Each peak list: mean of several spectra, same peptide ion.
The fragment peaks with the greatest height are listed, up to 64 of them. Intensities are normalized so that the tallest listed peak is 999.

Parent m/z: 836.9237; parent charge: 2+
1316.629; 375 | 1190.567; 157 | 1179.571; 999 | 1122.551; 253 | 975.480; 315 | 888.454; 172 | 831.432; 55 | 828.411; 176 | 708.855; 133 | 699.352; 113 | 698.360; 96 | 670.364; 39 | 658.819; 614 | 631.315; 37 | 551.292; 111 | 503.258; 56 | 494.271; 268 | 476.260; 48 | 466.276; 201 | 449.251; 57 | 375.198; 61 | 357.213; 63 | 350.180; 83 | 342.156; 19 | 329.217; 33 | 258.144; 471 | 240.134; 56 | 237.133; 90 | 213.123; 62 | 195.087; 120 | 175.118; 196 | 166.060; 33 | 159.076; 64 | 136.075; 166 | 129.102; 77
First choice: TGVVHGFSGSLQQAER (prob. 99%)
PTMs: none; Monoisotopic mass: 1671.8329 Da; Explained intensity: 87%; Bonds covered: 12 of 15; Organism: Escherichia coli; Residues whose order the peaks leave open: T1-G2, S10-L11, A14-E15
Peaks accounted for:
1316.629; 375 (y(12)) | 1190.567; 157 (unknown) | 1179.571; 999 (y(11)) | 1122.551; 253 (y(10)) | 975.480; 315 (y(9)) | 888.454; 172 (y(8)) | 831.432; 55 (y(7)) | 828.411; 176 (precursor-NH3 2+) | 708.855; 133 (unknown) | 699.352; 113 (y(13)-H2O 2+) | 698.360; 96 (b(7)) | 670.364; 39 (a(7)) | 658.819; 614 (y(12) 2+) | 631.315; 37 (y(5)) | 551.292; 111 (b(6)) | 503.258; 56 (y(4)) | 494.271; 268 (b(5)) | 476.260; 48 (b(5)-H2O) | 466.276; 201 (a(5)) | 449.251; 57 (unknown) | 375.198; 61 (y(3)) | 357.213; 63 (b(4)) | 350.180; 83 (unknown) | 342.156; 19 (int HGF) | 329.217; 33 (a(4)) | 258.144; 471 (b(3)) | 240.134; 56 (b(3)-H2O) | 237.133; 90 (int VH) | 213.123; 62 (unknown) | 195.087; 120 (int HG) | 175.118; 196 (y(1)) | 166.060; 33 (unknown) | 159.076; 64 (b(2)) | 136.075; 166 (unknown) | 129.102; 77 (unknown)

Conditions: This one is from Escherichia coli. The peptide ions were fragmented by HCD.